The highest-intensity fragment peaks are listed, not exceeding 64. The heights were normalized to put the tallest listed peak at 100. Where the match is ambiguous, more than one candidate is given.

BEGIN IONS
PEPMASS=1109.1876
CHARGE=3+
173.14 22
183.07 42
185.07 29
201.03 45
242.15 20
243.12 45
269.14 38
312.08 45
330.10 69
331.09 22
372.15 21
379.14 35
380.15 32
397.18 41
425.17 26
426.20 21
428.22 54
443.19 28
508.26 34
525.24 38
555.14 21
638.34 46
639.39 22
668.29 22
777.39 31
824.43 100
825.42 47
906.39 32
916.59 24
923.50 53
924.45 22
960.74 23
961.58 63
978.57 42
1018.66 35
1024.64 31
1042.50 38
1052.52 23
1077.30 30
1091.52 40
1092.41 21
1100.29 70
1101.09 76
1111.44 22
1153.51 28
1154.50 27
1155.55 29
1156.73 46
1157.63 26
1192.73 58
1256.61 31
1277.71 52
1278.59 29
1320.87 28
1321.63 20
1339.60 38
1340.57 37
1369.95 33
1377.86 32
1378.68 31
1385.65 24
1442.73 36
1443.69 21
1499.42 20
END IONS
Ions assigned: {"173.14": "a2", "183.07": "b2-H2O", "201.03": "b2", "269.14": "y2", "312.08": "b3-H2O", "330.10": "b3", "379.14": "y3-H2O", "397.18": "y3", "425.17": "b4-H2O", "443.19": "b4", "525.24": "y4", "638.34": "y5", "639.39": "y5 isotope", "668.29": "b6-H2O", "824.43": "y7", "825.42": "y7 isotope", "923.50": "y8", "924.45": "y8 isotope", "960.74": "y18^2", "1018.66": "y19^2", "1042.50": "y29^3", "1052.52": "y9", "1100.29": "y20^2", "1153.51": "y10", "1156.73": "y21^2", "1320.87": "y25^2", "1339.60": "y12", "1340.57": "y12 isotope", "1377.86": "y26^2"}
What it could be: {"EAELENSGLALYDGK(+8)DGTDGETEVGEIQQNK(+8)": "99%"}
Modified residues: a heavy SILAC label on K15 and a heavy SILAC label on K31; Molecular formula: C125[13C]12H217N33[15N]4O58; Mass error: -1.3 ppm; Backbone bonds with an ion: 18 of 30; Protein match: Zinc finger CCHC domain-containing protein 8 (ZCCHC8, Q6NZY4); Residues: 325-355; Taxon: Homo sapiens; Observed mass: 3324.541 Da; Order not shown by the fragments: E1-A2, S7-A10, G14-D19, G20-E21, G25-E26, N30-K31

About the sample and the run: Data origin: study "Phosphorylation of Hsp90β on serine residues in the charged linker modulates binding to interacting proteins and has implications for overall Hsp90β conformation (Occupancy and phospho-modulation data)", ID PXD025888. The sample under study is from Homo sapiens. Note that the instrument was Orbitrap Fusion. MS2 resolution: low (0.5 m/z tolerance).